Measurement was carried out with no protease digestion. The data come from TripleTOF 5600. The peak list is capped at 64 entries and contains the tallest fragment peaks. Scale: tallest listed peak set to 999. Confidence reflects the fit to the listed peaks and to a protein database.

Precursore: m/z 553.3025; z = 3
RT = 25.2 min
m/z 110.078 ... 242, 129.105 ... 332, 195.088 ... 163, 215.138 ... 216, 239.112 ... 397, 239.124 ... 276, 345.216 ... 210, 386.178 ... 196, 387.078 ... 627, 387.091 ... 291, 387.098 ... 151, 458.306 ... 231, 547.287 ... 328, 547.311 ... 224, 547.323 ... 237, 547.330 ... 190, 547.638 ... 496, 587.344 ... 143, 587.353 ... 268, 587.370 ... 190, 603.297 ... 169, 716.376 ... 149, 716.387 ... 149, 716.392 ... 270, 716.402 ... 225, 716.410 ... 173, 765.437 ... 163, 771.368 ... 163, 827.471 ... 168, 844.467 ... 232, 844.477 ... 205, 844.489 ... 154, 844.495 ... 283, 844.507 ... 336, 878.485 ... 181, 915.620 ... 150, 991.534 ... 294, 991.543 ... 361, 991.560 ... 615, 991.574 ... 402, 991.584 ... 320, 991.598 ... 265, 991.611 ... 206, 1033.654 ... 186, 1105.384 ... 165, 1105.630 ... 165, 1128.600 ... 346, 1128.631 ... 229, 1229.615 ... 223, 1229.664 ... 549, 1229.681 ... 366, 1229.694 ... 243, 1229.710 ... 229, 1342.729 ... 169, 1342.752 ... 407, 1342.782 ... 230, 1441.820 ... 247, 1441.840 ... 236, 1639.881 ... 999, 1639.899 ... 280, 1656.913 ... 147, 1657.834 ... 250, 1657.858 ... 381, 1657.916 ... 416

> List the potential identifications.
#1 ESVITHFKEEIGRL	firm

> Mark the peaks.
458.306 y4; 587.353 y5; 716.392 y6; 844.489 y7; 991.560 y8; 1229.664 y10; 1342.752 y11; 1441.820 y12; 827.471 y7-NH3; 386.178 int THF

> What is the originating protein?
Tax1-binding protein 1 (TAX1BP1, Q86VP1), residues 312 to 325.